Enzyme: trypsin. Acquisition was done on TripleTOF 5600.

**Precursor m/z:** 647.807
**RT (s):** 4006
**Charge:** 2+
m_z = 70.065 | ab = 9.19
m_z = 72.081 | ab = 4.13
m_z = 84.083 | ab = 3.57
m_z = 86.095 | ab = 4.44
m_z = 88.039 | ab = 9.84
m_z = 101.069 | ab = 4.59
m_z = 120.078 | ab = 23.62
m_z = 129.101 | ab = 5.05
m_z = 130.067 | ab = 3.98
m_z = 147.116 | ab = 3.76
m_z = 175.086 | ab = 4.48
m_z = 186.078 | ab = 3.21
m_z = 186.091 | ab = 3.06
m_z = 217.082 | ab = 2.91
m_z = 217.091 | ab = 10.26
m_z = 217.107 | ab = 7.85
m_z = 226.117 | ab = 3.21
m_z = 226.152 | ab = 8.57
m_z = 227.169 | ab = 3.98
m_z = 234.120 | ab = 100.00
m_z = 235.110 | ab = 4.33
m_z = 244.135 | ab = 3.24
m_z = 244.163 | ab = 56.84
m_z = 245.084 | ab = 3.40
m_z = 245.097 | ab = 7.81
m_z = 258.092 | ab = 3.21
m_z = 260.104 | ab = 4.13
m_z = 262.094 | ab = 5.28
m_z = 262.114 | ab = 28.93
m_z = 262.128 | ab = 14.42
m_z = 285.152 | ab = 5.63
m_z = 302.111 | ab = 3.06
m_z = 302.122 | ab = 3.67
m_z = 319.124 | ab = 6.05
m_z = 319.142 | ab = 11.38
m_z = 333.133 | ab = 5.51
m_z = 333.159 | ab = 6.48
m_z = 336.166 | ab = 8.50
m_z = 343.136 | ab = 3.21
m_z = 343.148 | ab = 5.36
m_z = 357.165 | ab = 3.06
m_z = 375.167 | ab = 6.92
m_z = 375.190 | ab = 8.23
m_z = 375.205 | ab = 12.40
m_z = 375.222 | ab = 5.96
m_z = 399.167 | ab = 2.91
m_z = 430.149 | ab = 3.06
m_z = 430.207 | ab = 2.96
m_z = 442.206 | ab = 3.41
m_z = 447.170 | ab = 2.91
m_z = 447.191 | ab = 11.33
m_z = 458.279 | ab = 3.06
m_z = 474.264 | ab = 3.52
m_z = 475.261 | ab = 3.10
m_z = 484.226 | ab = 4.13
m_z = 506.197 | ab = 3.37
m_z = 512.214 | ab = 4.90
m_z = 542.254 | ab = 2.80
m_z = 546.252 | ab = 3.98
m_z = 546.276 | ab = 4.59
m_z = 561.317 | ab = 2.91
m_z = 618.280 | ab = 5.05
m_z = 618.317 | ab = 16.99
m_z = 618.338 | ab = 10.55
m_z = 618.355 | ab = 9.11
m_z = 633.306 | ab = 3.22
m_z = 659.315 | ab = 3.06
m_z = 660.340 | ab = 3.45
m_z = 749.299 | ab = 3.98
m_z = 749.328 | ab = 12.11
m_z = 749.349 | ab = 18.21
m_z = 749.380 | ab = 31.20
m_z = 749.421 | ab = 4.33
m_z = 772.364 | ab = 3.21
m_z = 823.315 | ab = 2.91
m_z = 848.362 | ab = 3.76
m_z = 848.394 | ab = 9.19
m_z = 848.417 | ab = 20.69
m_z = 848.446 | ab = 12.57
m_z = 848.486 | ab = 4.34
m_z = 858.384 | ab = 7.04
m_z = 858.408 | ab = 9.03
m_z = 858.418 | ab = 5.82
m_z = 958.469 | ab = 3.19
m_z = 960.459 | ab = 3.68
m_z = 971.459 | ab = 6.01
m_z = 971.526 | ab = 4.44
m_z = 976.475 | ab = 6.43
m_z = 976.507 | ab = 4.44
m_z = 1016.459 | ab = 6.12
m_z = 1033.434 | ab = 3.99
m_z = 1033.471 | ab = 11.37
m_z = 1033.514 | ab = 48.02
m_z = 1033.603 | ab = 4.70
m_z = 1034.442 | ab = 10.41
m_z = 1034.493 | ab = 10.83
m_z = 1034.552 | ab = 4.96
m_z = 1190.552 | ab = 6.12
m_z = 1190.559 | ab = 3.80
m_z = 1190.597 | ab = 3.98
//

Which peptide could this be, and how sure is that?
NFGQVMGSVMPK
Match confidence: 99%
Alternative assignments: none

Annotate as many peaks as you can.
* 234.120 = a(2)
* 244.163 = y(2)
* 1033.514 = y(10)
* 749.380 = y(7)
* 262.114 = b(2)
* 120.078 = imm(F)
* 848.446 = y(8)
* 375.205 = y(3)
* 319.142 = b(3)
* 1033.471 = b(10)-H2O
* 447.191 = b(4)
* 618.338 = y(6)
* 1034.442 = b(10)-NH3
* 70.065 = imm(P)
* 226.152 = y(2)-H2O
* 375.190 = y(7)^2+
* 245.097 = b(2)-NH3
* 375.167 = int(VMGS)
* 333.159 = int(FGQ)
* 1016.459 = y(10)-NH3
* 285.152 = int(GQV)
* 129.101 = y(1)-H2O
* 101.069 = imm(Q)
* 546.276 = b(5)
* 976.507 = y(9)
* 72.081 = imm(V)
* 147.116 = y(1)
* 84.083 = imm(K-NH3)
* 474.264 = y(4)
* 244.135 = int(GSV)
* 226.117 = int(GSV-H2O)
* 958.469 = y(9)-H2O
* 186.091 = int(GQ)
* 302.111 = b(3)-NH3
* 659.315 = b(6)-H2O
* 561.317 = y(5)

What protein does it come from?
GatB/Yqey domain protein (Lreu_0729, A5VJG9, Limosilactobacillus reuteri), residues 117 to 128.

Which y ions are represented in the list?
y1, y2, y3, y4, y5, y6, y7, y8, y9 and y10.